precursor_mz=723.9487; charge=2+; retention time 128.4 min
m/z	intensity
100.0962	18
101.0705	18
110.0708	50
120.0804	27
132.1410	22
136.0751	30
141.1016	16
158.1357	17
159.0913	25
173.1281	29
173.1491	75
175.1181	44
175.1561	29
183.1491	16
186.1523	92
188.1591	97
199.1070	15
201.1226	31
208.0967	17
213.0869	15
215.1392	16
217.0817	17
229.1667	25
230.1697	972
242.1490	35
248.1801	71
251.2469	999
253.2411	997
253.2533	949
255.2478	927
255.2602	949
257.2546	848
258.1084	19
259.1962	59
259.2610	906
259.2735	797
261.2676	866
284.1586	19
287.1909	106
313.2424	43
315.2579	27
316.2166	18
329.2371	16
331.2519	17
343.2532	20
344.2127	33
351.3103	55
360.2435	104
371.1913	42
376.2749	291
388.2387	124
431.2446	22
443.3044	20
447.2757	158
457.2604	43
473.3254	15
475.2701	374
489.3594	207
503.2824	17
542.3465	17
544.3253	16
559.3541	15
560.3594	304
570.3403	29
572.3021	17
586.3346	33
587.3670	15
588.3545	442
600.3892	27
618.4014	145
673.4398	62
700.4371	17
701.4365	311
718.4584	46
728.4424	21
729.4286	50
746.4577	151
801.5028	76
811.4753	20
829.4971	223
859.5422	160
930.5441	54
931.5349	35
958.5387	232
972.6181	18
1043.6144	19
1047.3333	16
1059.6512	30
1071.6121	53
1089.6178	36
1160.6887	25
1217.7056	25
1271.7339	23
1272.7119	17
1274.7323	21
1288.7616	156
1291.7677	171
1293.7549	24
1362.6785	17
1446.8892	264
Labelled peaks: 376.2749 = y1+, 489.3594 = y2+, 618.4014 = y3+, 746.4577 = y4+, 859.5422 = y5+, 972.6181 = y6+, 1059.6512 = y7+, 287.1909 = b1+, 388.2387 = b2+, 475.2701 = b3+, 588.3545 = b4+, 701.4365 = b5+, 829.4971 = b6+, 958.5387 = b7+, 1071.6121 = b8+, 600.3892 = y3-H2O+, 728.4424 = y4-H2O+, 729.4286 = y4-NH3+, 457.2604 = b3-H2O+, 570.3403 = b4-H2O+, 259.1962 = a1+, 360.2435 = a2+, 447.2757 = a3+, 560.3594 = a4+, 673.4398 = a5+, 801.5028 = a6+, 930.5441 = a7+, 1446.8892 = prec+, 371.1913 = LQE internal, 101.0705 = Imm-Q, 230.1697 = tag ion
Match: [TMT6plex]-GTSILQELK[TMT6plex]
Match confidence: 99%
Chemical formula: C59[13C]8H117N13[15N]2O19
Intensity explained: 34%
Cleavages seen: 8 of 8
Organism: Mytilus galloprovincialis

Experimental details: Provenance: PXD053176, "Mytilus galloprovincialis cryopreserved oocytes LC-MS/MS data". Origin (species): Mytilus galloprovincialis. Peptides were produced with trypsin as the protease. Spectra from LTQ Orbitrap Elite.